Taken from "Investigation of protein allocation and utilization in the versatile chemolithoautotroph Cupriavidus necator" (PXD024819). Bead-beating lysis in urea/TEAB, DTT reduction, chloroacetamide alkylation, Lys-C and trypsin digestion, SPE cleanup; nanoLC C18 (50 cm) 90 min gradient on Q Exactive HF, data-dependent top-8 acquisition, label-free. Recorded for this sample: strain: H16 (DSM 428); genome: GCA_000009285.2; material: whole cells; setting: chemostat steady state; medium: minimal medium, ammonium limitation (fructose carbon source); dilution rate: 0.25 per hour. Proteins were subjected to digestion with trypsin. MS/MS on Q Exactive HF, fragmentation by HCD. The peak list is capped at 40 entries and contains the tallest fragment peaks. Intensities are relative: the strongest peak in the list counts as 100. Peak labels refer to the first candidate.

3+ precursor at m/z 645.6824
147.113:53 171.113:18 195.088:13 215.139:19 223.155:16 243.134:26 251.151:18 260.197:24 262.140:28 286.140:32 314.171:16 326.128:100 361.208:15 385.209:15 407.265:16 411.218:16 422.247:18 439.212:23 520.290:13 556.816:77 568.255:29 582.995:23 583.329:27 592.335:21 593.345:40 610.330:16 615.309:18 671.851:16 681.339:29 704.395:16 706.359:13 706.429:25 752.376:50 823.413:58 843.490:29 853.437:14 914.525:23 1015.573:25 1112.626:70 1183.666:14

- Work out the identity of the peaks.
  147.113: y1, 195.088: int. GH, 215.139: int. IE-CO, 223.155: int. HI-CO, 243.134: int. IE, 251.151: int. HI, 260.197: y2, 314.171: int. ELA, 326.128: b3, 385.209: int. ELAA, 407.265: y3, 411.218: a4, 422.247: y6²⁺, 439.212: b4, 520.290: int. PTAHI, 556.816: y9²⁺, 568.255: b5, 582.995: y15³⁺, 583.329: y10-H2O²⁺, 592.335: y10²⁺, 593.345: y4, 615.309: b12²⁺, 671.851: b13²⁺, 681.339: b6, 706.429: y5, 752.376: b7, 823.413: b8, 843.490: y6, 914.525: y7, 1015.573: y8, 1112.626: y9, 1183.666: y10

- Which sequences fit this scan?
  MGHIELAAPTAHIWFLK (confidence 0.99)